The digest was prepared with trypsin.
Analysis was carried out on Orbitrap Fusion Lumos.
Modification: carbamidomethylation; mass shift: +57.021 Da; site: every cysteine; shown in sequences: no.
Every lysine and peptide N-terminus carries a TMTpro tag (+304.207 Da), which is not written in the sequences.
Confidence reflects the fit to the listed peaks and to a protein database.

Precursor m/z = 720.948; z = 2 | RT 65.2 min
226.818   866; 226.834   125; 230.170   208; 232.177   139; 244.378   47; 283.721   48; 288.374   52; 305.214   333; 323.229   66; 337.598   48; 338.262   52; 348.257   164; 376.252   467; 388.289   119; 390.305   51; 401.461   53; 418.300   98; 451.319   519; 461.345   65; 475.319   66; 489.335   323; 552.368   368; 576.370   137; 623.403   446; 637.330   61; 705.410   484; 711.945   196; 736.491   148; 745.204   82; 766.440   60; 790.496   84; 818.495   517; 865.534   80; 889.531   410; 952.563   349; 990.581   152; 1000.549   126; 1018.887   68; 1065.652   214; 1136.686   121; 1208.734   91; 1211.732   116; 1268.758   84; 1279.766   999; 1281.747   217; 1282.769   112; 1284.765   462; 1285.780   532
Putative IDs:
* ALSQ[Deamidated]LATK (prob. 99%)
Mods: deamidation on Q4
Formula: C52[13C]14H115N11[15N]4O19
Calculated mass: 1439.8845 Da
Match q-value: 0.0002
Species: Bdellovibrio bacteriovorus
Measured neutral mass: 1439.881 Da
Interpreted peaks:
| m/z | ion |
|---|---|
| 305.21 | intact tag |
| 348.26 | a1 |
| 376.25 | b1 |
| 451.32 | y1 |
| 461.35 | a2 |
| 489.34 | b2 |
| 552.37 | y2 |
| 576.37 | b3 |
| 623.40 | y3 |
| 705.41 | b4 |
| 711.95 | precursor-H2O^2 |
| 736.49 | y4 |
| 790.50 | a5 |
| 818.50 | b5 |
| 865.53 | y5 |
| 889.53 | b6 |
| 952.56 | y6 |
| 990.58 | b7 |
| 1065.65 | y7 |